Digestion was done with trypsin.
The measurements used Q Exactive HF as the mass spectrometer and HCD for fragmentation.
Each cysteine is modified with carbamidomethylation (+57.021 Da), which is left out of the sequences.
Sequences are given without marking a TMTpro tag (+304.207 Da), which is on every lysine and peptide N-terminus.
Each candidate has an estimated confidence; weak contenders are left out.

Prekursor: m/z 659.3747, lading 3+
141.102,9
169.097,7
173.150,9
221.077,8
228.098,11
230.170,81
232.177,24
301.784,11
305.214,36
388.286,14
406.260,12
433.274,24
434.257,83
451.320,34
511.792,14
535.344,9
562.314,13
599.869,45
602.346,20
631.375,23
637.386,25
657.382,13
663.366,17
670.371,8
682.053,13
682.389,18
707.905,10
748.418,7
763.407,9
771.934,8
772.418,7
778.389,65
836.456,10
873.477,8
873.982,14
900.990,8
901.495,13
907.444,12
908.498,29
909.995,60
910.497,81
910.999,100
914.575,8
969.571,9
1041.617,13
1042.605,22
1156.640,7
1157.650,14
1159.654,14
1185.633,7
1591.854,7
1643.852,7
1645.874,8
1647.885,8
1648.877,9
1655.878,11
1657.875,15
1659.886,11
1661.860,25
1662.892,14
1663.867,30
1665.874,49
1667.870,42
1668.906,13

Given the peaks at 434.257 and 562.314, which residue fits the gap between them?
Measured gap 128.057 versus residue mass 128.059: a match to glutamine (Q).

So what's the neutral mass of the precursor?
Multiplying (m/z − 1.00728) by 3 gives a neutral mass of 1975.102 Da.

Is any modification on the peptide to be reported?
Yes. Modification entry: deamidation on N4.

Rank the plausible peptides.
EQTN[Deamidated]EKGEK (confidence 0.99)

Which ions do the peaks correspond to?
* 305.21 = intact tag
* 406.26 = a1
* 434.26 = b1
* 451.32 = y1
* 535.34 = y4^2
* 562.31 = b2
* 599.87 = y5^2
* 637.39 = y3
* 657.38 = y6^2
* 663.37 = b3
* 670.37 = b6^2
* 707.91 = y7^2
* 748.42 = internal-EKGE
* 763.41 = b8^2
* 771.93 = y8^2
* 778.39 = b4
* 907.44 = b5

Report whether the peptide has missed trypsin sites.
The number of missed sites is 1: after K6.